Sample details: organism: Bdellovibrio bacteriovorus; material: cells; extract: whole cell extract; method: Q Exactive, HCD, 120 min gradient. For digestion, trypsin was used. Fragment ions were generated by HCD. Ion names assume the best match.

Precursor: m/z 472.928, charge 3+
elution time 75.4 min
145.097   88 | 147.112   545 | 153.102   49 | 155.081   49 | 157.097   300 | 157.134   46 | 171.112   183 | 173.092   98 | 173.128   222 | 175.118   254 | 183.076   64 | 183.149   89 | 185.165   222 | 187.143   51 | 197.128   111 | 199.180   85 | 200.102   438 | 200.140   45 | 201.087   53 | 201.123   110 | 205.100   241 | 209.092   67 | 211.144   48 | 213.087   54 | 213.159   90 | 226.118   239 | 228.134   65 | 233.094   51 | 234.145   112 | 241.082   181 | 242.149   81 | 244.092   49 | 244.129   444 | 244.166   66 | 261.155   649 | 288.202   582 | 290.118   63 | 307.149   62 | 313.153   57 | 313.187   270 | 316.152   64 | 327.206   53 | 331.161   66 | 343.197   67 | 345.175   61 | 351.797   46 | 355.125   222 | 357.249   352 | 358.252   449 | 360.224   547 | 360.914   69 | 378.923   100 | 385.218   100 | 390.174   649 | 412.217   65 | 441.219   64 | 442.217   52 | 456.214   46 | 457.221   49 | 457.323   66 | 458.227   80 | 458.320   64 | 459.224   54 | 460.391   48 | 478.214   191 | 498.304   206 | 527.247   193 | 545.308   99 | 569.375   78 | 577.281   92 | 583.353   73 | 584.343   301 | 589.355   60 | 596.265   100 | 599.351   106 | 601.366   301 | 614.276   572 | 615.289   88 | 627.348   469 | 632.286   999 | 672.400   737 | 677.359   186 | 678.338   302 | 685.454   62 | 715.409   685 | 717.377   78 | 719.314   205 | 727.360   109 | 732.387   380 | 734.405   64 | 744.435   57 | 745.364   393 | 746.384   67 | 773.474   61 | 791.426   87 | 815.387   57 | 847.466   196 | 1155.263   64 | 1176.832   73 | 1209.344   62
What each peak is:
147.112  y1
261.155  y2
360.224  y3
601.366  y5
672.400  y6
244.129  b2
343.197  b3
458.227  b4
632.286  b6
745.364  b7
584.343  y5-NH3
226.118  b2-H2O
527.247  b5-H2O
614.276  b6-H2O
727.360  b7-H2O
717.377  a7
313.187  int IAQ
Peptide: KDVDSSIAQIVNK - 99%
Mods: none
Elemental formula: C60H105N17O22
Calculated monoisotopic mass: 1415.7620 Da
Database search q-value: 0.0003
Observed mass: 1415.762 Da
Stretches of unproven order: K1-D2, Q9-I10